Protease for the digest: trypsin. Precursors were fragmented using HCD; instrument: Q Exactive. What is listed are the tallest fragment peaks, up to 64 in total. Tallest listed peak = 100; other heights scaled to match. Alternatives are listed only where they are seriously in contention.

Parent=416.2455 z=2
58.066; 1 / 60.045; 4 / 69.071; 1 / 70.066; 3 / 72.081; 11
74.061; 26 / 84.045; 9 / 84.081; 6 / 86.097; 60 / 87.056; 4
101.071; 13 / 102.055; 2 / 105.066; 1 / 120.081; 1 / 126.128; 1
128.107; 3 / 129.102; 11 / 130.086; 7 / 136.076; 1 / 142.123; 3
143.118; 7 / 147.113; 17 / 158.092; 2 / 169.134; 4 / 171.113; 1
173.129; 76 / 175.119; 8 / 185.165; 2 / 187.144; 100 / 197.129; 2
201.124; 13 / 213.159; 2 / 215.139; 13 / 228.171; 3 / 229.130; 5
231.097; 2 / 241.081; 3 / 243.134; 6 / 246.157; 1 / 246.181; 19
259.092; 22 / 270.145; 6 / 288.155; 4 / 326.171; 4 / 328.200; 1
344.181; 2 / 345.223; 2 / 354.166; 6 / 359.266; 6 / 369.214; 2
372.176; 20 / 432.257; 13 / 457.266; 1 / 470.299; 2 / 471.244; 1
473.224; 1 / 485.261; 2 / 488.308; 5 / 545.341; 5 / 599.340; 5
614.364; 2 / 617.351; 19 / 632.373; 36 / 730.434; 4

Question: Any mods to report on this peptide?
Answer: None to report.

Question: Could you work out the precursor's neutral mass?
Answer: Computed: 830.476 Da. Method: (m/z − 1.00728) × 2.

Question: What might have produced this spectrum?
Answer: TLEEIVK - high

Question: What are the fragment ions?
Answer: Imm-V 72.081, a(1) 74.061, Imm-E-H2O 84.045, Imm-K-NH3 84.081, Imm-L/I 86.097, Imm-E 102.055, y(1)-H2O 129.102, y(1)-NH3 130.086, y(1) 147.113, IV-CO internal 185.165, a(2) 187.144, b(2)-H2O 197.129, IV internal 213.159, b(2) 215.139, y(2)-H2O 228.171, EE-CO internal 231.097, EE-H2O internal 241.081, LE internal 243.134, y(2) 246.181, EE internal 259.092, b(3)-H2O 326.171, b(3) 344.181, LEE-H2O internal 354.166, y(3) 359.266, LEE internal 372.176, y(4)-H2O 470.299, EEIV internal 471.244, b(4) 473.224, LEEI internal 485.261, y(4) 488.308, y(5)-H2O 599.340, y(5) 617.351, y(6) 730.434

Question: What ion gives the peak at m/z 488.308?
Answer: m/z 488.308, ion y(4), the last 4 residues (EIVK), charge 1+.

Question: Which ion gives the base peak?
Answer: The m/z 187.144 peak is a(2), meaning the first 2 residues (TL), charge 1+, minus CO.

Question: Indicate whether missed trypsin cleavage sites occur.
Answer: It has none.